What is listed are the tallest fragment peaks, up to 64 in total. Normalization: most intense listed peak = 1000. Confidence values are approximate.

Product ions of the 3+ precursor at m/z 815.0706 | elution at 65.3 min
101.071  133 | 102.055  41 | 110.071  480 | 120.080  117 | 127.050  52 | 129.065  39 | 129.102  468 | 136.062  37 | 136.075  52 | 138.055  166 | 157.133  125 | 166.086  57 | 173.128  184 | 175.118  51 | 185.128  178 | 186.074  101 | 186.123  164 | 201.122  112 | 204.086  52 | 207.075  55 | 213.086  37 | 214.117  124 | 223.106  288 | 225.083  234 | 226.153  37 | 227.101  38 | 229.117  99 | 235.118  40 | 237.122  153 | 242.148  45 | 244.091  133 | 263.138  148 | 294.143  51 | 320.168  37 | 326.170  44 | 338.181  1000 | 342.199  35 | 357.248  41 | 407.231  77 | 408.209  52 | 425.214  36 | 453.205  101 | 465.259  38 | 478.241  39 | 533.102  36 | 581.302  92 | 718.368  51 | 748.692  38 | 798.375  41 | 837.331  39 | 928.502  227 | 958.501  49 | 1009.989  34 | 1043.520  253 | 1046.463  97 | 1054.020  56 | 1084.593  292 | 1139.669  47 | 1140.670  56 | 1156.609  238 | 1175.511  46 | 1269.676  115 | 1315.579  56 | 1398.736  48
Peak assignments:
175.12  y1 +R
453.21  y3 +DY
581.30  y4 +K
718.37  y5 +H
408.21  y6++ +P
928.50  y7 +L
1043.52  y8 +D
1156.61  y9 +L
1269.68  y10 +I
1009.99  y16++
201.12  b2 +TV
338.18  b3 +H
425.21  b4 +S
1046.46  b9
798.38  y6-NH3
320.17  b3-H2O
173.13  a2
229.12  LD internal
235.12  PH internal
242.15  QI internal
244.09  DQ internal
326.17  DLP internal
342.20  ILD internal
478.24  PHKD internal
101.07  Q immonium
110.07  H immonium
136.08  Y immonium
Candidate: TVHSYTNDQQILDLPHKDYR
Posterior probability: 99%
Intensity explained: 51% | Bonds covered: 13 of 19 | Source protein: Glyceraldehyde-3-phosphate dehydrogenase 1 (gapA, P09124) | Cleavage: one end was not made by the enzyme

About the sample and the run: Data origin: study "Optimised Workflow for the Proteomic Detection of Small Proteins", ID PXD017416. The sample was taken from Bacillus subtilis subsp. subtilis str. 168. Conditions of this sample: strain: 168 trp+; material: cells (intracellular proteins); extract: Lys-C digest; method: Q Exactive, HCD. The technique used to fragment the peptides was HCD.